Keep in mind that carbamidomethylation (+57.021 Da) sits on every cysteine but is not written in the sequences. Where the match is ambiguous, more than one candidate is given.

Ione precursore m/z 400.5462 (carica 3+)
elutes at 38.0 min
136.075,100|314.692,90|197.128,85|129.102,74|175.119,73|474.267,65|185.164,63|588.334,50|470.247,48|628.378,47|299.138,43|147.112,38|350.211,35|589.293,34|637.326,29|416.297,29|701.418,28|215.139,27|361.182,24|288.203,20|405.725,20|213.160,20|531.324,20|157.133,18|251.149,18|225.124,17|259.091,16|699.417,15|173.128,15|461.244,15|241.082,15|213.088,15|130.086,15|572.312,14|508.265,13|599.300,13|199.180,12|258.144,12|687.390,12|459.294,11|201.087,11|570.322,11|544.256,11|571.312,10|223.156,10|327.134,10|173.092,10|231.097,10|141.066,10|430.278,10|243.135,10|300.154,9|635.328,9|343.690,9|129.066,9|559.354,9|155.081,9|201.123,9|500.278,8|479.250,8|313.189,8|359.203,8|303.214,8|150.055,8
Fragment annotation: 147.11 y1 +K, 303.21 y2 +R, 416.30 y3 +I, 531.32 y4 +D, 628.38 y5 +P, 314.69 y5²⁺, 699.42 y6 +A, 350.21 y6²⁺, 479.25 y8²⁺ +EE, 243.14 b2 +EL, 129.10 y1-H2O, 130.09 y1-NH3, 405.73 y7-H2O²⁺, 470.25 y8-H2O²⁺, 225.12 b2-H2O, 215.14 a2
Likeliest peptide: ELEEAPDIRK
Reliability: very strong, 99%
Molecular formula: C51H86N14O19
Precursor mass error: -2.2 ppm
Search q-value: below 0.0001
Residues whose order the peaks leave open: E1-L2

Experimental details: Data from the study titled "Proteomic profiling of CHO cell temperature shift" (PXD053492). The material is from Cricetulus griseus. Sample conditions: strain: CHO-K1 (monoclonal antibody producing); material: cells; medium: SFM-II; treatment: 37 °C (no shift). Proteolysis was carried out with trypsin. MS/MS on Orbitrap Eclipse, fragmentation by HCD.